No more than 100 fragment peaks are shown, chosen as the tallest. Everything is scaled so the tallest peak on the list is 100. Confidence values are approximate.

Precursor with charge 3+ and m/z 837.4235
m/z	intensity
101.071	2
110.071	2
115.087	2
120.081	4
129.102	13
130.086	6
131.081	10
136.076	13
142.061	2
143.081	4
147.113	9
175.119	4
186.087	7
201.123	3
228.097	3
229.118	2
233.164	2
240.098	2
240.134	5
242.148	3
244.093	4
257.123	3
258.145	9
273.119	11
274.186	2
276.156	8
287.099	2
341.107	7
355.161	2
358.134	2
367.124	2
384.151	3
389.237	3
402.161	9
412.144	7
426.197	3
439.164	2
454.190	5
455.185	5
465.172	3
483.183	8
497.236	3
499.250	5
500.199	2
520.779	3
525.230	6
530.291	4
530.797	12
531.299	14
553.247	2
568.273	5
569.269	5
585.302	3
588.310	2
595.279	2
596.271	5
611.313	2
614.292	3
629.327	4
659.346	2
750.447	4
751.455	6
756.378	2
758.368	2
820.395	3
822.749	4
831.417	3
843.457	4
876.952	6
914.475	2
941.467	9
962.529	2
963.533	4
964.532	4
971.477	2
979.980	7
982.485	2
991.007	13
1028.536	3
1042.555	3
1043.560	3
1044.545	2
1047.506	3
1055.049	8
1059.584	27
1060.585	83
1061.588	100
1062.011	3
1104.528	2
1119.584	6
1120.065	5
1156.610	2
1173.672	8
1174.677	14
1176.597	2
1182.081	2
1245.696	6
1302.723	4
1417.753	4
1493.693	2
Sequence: (cam)-TNEKVELQELNDRFANYIEK
Chance of being right: 0.80
Competing matches: none found
Fragment ions: Q immonium at 101.071 | F immonium at 120.081 | y1-18 at 129.102 | y1-17 at 130.086 | a1 at 131.081 | Y immonium at 136.076 | y1 at 147.113 | b4-17^2+ at 257.123 | y2-18 at 258.145 | b2 at 273.119 | y2 at 276.156 | b3-18 at 384.151 | y3 at 389.237 | b3 at 402.161 | y8^2+ at 520.779 | b5-18 at 611.313 | b5 at 629.327 | y12^2+ at 756.378 | b6 at 758.368 | y13^2+ at 820.395 | prec-18^3+ at 831.417 | y14^2+ at 876.952 | y15^2+ at 941.467 | b16-17^2+ at 971.477 | b16^2+ at 979.980 | b8-17 at 982.485 | y16^2+ at 991.007 | y17^2+ at 1055.049 | y18^2+ at 1119.584 | y19^2+ at 1176.597

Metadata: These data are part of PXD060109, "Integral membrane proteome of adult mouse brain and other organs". Taxonomy: Mus musculus. Sample details: genotype: wild type; material: bladder; extract: integral membrane fraction (carbonate-extracted); time: adult. Enzyme: trypsin.